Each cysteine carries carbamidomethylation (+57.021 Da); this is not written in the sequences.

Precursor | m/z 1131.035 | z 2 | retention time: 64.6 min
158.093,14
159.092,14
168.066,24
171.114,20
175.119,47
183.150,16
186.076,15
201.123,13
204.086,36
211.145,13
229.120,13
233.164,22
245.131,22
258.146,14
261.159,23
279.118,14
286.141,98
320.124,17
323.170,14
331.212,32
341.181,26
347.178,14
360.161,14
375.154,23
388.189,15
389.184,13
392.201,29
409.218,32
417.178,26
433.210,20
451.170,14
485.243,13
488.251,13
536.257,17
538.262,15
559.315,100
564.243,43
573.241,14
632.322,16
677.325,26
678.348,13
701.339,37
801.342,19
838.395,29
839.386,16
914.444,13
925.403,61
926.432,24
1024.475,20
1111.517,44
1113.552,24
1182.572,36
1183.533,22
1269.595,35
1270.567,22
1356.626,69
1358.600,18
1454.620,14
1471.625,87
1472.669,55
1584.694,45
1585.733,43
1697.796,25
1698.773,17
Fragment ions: 175.119 (y_1), 409.218 (y_3), 538.262 (y_4), 701.339 (y_5), 838.395 (y_6), 925.403 (y_7), 1024.475 (y_8), 1111.517 (y_9), 1182.572 (y_10), 1269.595 (y_11), 1356.626 (y_12), 1471.625 (y_13), 1697.796 (y_15), 286.141 (b_3), 417.178 (b_4), 564.243 (b_5), 677.325 (b_6), 158.093 (y_1-NH3), 1454.620 (y_13-NH3), 914.444 (y_16-NH3++), 258.146 (a_3), 389.184 (a_4), 536.257 (a_5), 201.123 (DL-CO internal), 229.120 (DL internal), 233.164 (FL-CO internal), 245.131 (LM internal), 261.159 (FL internal), 279.118 (MF internal), 360.161 (DLM internal), 392.201 (LMF internal)
Possible sequences:
1. GDLMFLLDSSASVSHYEFSR - 0.99
Chemical formula: C100H149N25O33S
Intensity explained: 55%
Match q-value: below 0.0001
Protein: von Willebrand factor A domain-containing protein 1 (VWA1, Q6PCB0)
Residues: 33-52
Neutral mass: 2260.055 Da
Order taken from the database: G1-L3, F18-S19

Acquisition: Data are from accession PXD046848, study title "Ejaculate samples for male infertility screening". The sample analysed here came from Homo sapiens. Recorded for this sample: material: whole ejaculate; clinical group: healthy normozoospermic fertile. The digestion used trypsin. The instrument was Q Exactive HF.